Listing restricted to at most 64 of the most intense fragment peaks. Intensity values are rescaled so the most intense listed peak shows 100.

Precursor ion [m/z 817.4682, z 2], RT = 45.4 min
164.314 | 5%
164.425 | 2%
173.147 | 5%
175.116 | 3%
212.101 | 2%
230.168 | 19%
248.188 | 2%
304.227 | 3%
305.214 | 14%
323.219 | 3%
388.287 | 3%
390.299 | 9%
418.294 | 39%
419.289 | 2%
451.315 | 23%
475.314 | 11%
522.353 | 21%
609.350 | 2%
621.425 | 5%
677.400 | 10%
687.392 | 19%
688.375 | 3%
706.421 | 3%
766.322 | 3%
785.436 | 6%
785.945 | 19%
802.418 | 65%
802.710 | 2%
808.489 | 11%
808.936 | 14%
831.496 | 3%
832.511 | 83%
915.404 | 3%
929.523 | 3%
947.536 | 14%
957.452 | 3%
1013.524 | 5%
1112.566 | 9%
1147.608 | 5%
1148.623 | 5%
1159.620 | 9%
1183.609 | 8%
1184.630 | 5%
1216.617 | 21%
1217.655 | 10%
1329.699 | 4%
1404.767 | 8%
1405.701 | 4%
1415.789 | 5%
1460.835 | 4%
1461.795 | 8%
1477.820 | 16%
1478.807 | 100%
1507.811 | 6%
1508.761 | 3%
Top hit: [+304.2071]-LGPDDPNVAK[+304.2071], firm, 99%
Chemical formula: C60[13C]14H122N14[15N]4O22 | Share of listed intensity explained: 48% | Order not shown by the fragments: P3-D4, P6-N7
Peak annotations:
| m/z | ion |
|---|---|
| 832.511 | y5 |
| 802.418 | b5 |
| 418.294 | b1 |
| 451.315 | y1 |
| 522.353 | y2 |
| 687.392 | b4 |
| 947.536 | y6 |
| 475.314 | b2 |
| 1112.566 | b8 |
| 390.299 | a1 |
| 1159.620 | y8 |
| 1183.609 | b9 |
| 621.425 | y3 |
| 929.523 | y6-H2O |
| 212.101 | internal PN |

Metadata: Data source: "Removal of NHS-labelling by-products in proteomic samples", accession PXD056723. The study covers Homo sapiens and Bos taurus. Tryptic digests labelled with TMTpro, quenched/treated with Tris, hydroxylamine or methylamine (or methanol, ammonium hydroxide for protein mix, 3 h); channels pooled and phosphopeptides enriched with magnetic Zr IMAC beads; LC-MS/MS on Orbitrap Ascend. Conditions of this sample: strain: Expi293; material: cell line tryptic peptides; treatment: Tris quench. Protease for the digest: trypsin. Instrument: Orbitrap Ascend, HCD.